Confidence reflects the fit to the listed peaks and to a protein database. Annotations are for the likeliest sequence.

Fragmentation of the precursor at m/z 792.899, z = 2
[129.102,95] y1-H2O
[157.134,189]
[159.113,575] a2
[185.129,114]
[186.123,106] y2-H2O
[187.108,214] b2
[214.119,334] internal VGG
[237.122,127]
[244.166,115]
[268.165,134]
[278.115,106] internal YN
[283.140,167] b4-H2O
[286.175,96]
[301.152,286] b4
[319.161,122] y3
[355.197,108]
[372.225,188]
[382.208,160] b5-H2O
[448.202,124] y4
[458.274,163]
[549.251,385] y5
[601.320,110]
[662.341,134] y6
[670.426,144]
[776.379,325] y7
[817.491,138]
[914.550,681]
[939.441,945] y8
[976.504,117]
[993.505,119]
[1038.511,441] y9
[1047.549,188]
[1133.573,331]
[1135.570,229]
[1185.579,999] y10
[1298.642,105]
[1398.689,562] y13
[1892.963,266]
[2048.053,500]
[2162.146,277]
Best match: SVGGVFVYNITEN(deam)GK
Match confidence: 98%
PTMs: deamidation on N13 | Formula: C71H109N17O24 | Calculated monoisotopic mass: 1583.7831 Da | Cleavages seen: 10 of 14 | Protein match: Peroxisomal multifunctional enzyme type 2 (LOC113504311, A0A7E5WQC5) | Location: 631-645 | Species: Trichoplusia ni | Observed mass: 1583.783 Da | Order taken from the database: S1-V2, N13-K15

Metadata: The study's record names Spodoptera frugiperda and Trichoplusia ni. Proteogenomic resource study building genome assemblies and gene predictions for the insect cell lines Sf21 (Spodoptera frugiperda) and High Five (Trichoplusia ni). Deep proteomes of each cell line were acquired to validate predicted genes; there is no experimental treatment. Sample conditions: strain: High Five; material: cells; extract: tryptic peptides, high pH reversed-phase prefractionated; method: MaxQuant Andromeda peak list, HCD FTMS. Digestion was done with trypsin. Fragment m/z values are singly charged equivalents where a charge could be assigned, and as recorded otherwise.